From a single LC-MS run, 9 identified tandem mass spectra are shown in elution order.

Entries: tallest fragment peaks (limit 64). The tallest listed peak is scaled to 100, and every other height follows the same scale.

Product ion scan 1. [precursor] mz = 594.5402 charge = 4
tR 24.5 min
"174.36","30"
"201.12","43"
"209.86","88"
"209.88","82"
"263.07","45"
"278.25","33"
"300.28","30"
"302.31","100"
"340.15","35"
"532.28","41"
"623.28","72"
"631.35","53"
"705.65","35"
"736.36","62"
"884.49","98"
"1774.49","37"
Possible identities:
1) VEHEQIYM[Oxidation]DLSEPGVVDNRK selected as M+1	0.90
Formula: C101H160N28O36S; Explained intensity: 47%
Identified fragments: 532.28 = y4, 631.35 = y5, 884.49 = y8, 623.28 = b5, 736.36 = b6, 201.12 = a2, 263.07 = int M[Oxidation]D

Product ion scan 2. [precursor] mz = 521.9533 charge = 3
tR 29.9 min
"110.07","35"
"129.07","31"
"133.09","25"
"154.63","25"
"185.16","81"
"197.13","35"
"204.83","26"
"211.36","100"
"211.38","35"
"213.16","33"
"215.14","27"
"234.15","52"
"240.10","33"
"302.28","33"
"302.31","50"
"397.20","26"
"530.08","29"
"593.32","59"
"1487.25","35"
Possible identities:
1) VLEQLTGQTPVYSK selected as M+1	0.85
2) something unlisted	0.15
Formula: C70H115N17O23; Explained intensity: 33%
Identified fragments: 234.15 = y2, 397.20 = y3, 593.32 = y5, 213.16 = b2, 185.16 = a2

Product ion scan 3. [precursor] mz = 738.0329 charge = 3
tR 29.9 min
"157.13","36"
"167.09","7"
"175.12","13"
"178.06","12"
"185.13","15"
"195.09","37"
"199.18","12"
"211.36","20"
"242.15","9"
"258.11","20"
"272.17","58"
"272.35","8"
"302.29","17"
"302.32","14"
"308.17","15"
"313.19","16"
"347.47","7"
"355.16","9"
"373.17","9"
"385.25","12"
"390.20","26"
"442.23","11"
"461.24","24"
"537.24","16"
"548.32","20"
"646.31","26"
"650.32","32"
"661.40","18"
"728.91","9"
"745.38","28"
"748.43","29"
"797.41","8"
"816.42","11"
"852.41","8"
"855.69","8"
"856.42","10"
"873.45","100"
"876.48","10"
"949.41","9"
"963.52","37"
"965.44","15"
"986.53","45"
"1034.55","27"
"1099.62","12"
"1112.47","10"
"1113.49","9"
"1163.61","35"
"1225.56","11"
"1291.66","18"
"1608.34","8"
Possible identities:
1) GHLDNISNNM[Oxidation]LIGAVNAANEK selected as M+1	0.99
Formula: C91H151N29O33S; Explained intensity: 44%
Identified fragments: 390.20 = y3, 461.24 = y4, 646.31 = y6, 745.38 = y7, 816.42 = y8, 873.45 = y9, 986.53 = y10, 195.09 = b2, 308.17 = b3, 537.24 = b5, 650.32 = b6, 965.44 = b9, 1112.47 = b10, 1225.56 = b11, 373.17 = y3-NH3, 856.42 = y9-NH3, 167.09 = a2, 242.15 = int IGA

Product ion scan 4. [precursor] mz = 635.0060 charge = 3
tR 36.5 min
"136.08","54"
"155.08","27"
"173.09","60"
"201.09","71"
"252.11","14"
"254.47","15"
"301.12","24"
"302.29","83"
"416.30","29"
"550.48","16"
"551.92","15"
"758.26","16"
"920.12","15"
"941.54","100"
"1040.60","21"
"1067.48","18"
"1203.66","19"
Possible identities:
1) AEVDANVYVPLEADLRK selected as M+1	0.90
Formula: C84H136N22O28; Explained intensity: 63%
Identified fragments: 416.30 = y3, 941.54 = y8, 1040.60 = y9, 1203.66 = y10, 201.09 = b2, 173.09 = a2, 301.12 = int DAN, 136.08 = imm(Y)

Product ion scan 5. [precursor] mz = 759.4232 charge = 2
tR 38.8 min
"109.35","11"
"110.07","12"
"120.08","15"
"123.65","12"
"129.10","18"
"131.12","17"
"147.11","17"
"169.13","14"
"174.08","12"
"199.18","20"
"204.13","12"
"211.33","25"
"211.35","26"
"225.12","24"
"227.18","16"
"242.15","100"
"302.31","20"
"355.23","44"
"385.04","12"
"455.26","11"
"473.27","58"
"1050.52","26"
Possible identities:
1) IQLIEAGAFTPTAGK selected as M+1	0.90
Formula: C69H113N17O21; Explained intensity: 64%; Protein: PCI domain-containing protein (G6F51_002586, A0A9P7CEU5)
Identified fragments: 147.11 = y1, 204.13 = y2, 473.27 = y5, 242.15 = b2, 355.23 = b3, 129.10 = y1-H2O, 455.26 = y5-H2O, 225.12 = b2-NH3, 199.18 = int LI-CO, 227.18 = int LI, 120.08 = imm(F)

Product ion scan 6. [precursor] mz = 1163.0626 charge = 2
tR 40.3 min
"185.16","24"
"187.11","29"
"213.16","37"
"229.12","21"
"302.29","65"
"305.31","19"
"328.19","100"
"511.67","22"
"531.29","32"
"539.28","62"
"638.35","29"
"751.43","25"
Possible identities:
1) VLDVEDGSTEDDANIIVYTQK selected as M+1	0.90
Formula: C99H158N24O40; Explained intensity: 64%
Identified fragments: 539.28 = y4, 638.35 = y5, 751.43 = y6, 213.16 = b2, 328.19 = b3, 185.16 = a2, 229.12 = int LD

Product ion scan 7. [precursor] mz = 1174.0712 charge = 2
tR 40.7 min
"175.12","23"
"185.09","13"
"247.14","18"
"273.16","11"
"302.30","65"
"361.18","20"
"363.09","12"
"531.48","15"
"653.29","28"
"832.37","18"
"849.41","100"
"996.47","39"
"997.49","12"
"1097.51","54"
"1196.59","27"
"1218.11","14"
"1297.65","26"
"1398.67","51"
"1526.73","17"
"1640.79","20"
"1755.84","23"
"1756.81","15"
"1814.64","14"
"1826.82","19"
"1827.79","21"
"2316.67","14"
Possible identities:
1) VFTTAADNQTTVTFPVYEGER selected as M+1	0.99
Formula: C104H156N26O36; Explained intensity: 67%
Identified fragments: 175.12 = y1, 361.18 = y3, 653.29 = y5, 849.41 = y7, 996.47 = y8, 1097.51 = y9, 1196.59 = y10, 1297.65 = y11, 1398.67 = y12, 1526.73 = y13, 1640.79 = y14, 1755.84 = y15, 247.14 = b2, 832.37 = y7-NH3

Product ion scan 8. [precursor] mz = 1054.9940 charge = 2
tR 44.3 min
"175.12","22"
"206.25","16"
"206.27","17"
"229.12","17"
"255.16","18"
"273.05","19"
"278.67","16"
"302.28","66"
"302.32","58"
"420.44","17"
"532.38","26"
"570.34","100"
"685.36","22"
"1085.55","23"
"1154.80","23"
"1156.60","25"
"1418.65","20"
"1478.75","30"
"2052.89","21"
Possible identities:
1) VEQWM[Oxidation]DFAATEVDPNIAR selected as M+1	0.90
Formula: C92H138N24O31S; Explained intensity: 37%; Protein: Elongation factor 1-gamma 2 (LOC123411776, M0WF40)
Identified fragments: 175.12 = y1, 570.34 = y5, 685.36 = y6, 1085.55 = y10, 1156.60 = y11, 229.12 = b2

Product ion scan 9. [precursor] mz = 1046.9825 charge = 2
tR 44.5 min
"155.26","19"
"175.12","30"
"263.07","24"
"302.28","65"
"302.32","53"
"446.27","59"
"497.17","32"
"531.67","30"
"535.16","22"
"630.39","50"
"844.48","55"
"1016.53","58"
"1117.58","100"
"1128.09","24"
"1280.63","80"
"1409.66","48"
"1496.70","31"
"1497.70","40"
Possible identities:
1) VSFDM[Oxidation]SEYTGDVDALGTLR selected as M+1	0.99
Formula: C89H138N22O34S; Explained intensity: 74%
Identified fragments: 175.12 = y1, 446.27 = y4, 630.39 = y6, 844.48 = y8, 1016.53 = y10, 1117.58 = y11, 1280.63 = y12, 1409.66 = y13, 1496.70 = y14, 263.07 = int DM[Oxidation], 497.17 = int SFDM[Oxidation], 1497.70 = y14 13C

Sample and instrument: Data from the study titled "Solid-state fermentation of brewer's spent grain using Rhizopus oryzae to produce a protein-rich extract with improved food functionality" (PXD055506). The study covers Hordeum vulgare and Rhizopus arrhizus. The sample: treatment: solid-state fermentation with Rhizopus oryzae; material: brewer's spent grain. Digestion protease: trypsin. Instrument: Q Exactive HF (fragmentation by HCD).